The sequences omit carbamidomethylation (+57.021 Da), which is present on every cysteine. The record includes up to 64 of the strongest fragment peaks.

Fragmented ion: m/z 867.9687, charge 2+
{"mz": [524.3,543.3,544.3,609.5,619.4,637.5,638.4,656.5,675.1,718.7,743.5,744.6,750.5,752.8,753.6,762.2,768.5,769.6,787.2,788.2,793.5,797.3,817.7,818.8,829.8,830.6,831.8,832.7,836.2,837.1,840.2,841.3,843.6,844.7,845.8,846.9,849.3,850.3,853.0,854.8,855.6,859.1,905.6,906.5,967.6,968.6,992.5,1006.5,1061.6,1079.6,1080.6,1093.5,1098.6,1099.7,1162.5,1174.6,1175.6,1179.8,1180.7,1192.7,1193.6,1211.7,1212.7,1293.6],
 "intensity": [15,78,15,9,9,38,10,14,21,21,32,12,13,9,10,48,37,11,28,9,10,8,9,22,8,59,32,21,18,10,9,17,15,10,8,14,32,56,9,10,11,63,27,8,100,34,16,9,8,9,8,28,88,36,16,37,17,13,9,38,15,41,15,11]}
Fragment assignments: [(524.3, "b5"), (543.3, "y5"), (544.3, "y5 iso1"), (609.5, "a6"), (619.4, "b6-H2O"), (637.5, "b6"), (656.5, "y6"), (675.1, "y12^2"), (743.5, "y7"), (744.6, "y7 iso1"), (750.5, "b7-H2O"), (762.2, "y14^2"), (768.5, "b7"), (769.6, "b7 iso1"), (830.6, "y8"), (831.8, "y8 iso1"), (859.1, "prec-H2O^2"), (905.6, "b8"), (906.5, "b8 iso1"), (967.6, "y9"), (968.6, "y9 iso1"), (992.5, "b9"), (1061.6, "b10-H2O"), (1079.6, "b10"), (1098.6, "y10"), (1099.7, "y10 iso1"), (1192.7, "b11"), (1193.6, "b11 iso1"), (1211.7, "y11"), (1212.7, "y11 iso1")]
Likeliest peptide: VLSSHLMHSSLPGLTR (very strong, 99%)
Modifications: none; Chemical formula: C75H127N23O22S; Theoretical neutral mass: 1733.9247 Da; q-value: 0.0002; Taxon: Mus musculus; Precursor neutral mass: 1733.923 Da; Order not fixed by the main ion series: V1-L2, P12-R16

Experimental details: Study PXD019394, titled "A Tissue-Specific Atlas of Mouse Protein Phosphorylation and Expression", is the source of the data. The sample is from Mus musculus. Recorded for this sample: run type: fraction series; material: brain; extract: whole proteome, in-gel tryptic digest; fraction: 2. Protein digestion was performed with trypsin. MS/MS on LTQ Orbitrap, fragmentation by CID. Expect fragment mass errors of up to 0.5 m/z.